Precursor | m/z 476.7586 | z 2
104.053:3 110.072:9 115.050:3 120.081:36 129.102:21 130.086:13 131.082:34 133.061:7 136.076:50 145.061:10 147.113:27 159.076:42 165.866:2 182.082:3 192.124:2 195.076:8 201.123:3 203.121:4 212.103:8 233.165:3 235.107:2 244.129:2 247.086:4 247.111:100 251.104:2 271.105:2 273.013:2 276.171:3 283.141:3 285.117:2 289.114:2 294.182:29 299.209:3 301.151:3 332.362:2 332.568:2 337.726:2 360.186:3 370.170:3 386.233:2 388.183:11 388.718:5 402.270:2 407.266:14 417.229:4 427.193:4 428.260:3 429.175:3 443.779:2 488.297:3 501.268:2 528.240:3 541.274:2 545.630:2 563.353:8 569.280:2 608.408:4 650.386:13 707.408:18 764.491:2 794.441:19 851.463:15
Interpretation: TGSGSGVIFK
Confidence: 0.99
Modifications: none
Calculated mass: 951.5025 Da
Error: +0.1 ppm
Intensity explained: 54%
Bond coverage: 8 of 9
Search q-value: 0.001
Neutral mass: 951.503 Da
Peptide ends: one end was not made by the enzyme
Peak annotations:
104.053 3 ?
110.072 9 ?
115.050 3 ?
120.081 36 immonium F
129.102 21 y1-H2O
130.086 13 y1-NH3
131.082 34 a2
133.061 7 ?
136.076 50 ?
145.061 10 internal GS
147.113 27 y1
159.076 42 b2
165.866 2 ?
182.082 3 ?
192.124 2 ?
195.076 8 ?
201.123 3 ?
203.121 4 ?
212.103 8 ?
233.165 3 ?
235.107 2 ?
244.129 2 internal SGV
247.086 4 ?
247.111 100 ?
251.104 2 ?
271.105 2 ?
273.013 2 ?
276.171 3 y2-H2O
283.141 3 ?
285.117 2 b4-H2O
289.114 2 internal GSGS
294.182 29 y2
299.209 3 ?
301.151 3 internal GSGV
332.362 2 ?
332.568 2 ?
337.726 2 ?
360.186 3 ?
370.170 3 ?
386.233 2 ?
388.183 11 ?
388.718 5 y8-H2O^2
402.270 2 ?
407.266 14 y3
417.229 4 y9-H2O^2
427.193 4 ?
428.260 3 ?
429.175 3 b6-H2O
443.779 2 ?
488.297 3 ?
501.268 2 ?
528.240 3 b7-H2O
541.274 2 ?
545.630 2 ?
563.353 8 y5
569.280 2 ?
608.408 4 ?
650.386 13 y6
707.408 18 y7
764.491 2 ?
794.441 19 y8
851.463 15 y9

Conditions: Species sampled: Bacillus amyloliquefaciens. Culture supernatant proteins precipitated with ammonium sulfate, FASP digestion with trypsin, C18 desalting; nanoLC-MS/MS on C18 (60 min gradient) with Q Exactive, positive mode, data-dependent top10 HCD. Protease: trypsin. Mass spectrometer: Q Exactive.